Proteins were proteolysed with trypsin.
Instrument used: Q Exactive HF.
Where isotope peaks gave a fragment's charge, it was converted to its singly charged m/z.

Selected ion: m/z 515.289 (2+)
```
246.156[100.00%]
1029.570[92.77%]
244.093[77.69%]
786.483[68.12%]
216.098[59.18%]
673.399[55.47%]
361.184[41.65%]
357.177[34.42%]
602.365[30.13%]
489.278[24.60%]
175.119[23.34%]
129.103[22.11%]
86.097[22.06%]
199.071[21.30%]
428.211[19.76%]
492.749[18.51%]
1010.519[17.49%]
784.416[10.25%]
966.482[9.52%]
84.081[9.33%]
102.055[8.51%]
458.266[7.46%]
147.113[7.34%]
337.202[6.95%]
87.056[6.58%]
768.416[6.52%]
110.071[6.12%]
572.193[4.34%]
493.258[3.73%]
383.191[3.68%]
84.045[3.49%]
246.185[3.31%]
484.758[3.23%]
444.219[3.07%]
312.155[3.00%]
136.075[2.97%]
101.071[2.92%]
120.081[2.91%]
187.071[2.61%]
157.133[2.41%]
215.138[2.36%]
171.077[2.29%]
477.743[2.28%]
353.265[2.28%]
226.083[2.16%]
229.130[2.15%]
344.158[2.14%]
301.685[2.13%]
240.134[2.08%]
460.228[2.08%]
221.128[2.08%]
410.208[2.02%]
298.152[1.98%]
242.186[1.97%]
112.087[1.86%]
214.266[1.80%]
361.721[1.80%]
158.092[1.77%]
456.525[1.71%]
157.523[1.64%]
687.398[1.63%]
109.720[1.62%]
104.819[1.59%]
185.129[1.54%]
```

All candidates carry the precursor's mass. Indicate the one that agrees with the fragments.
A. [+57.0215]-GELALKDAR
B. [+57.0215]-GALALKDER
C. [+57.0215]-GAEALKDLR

Answer: A

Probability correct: 85%
Identified fragments:
Imm-E-H2O	84.05
Imm-K-NH3	84.08
Imm-L/I	86.10
a1	87.06
Imm-E	102.06
Imm-R-NH3	112.09
internal-LA-CO	157.13
y1-NH3	158.09
y1	175.12
internal-LA	185.13
internal-DA	187.07
a2	216.10
b2-H2O	226.08
y2-NH3	229.13
internal-LK	242.19
b2	244.09
y2	246.16
y5 2+	301.69
y6 2+	337.20
y3-NH3	344.16
b3	357.18
y3	361.18
b4-H2O	410.21
b4	428.21
y8 2+	458.27
y4	489.28
y5	602.37
y6	673.40
b7	784.42
y7	786.48
p	1029.57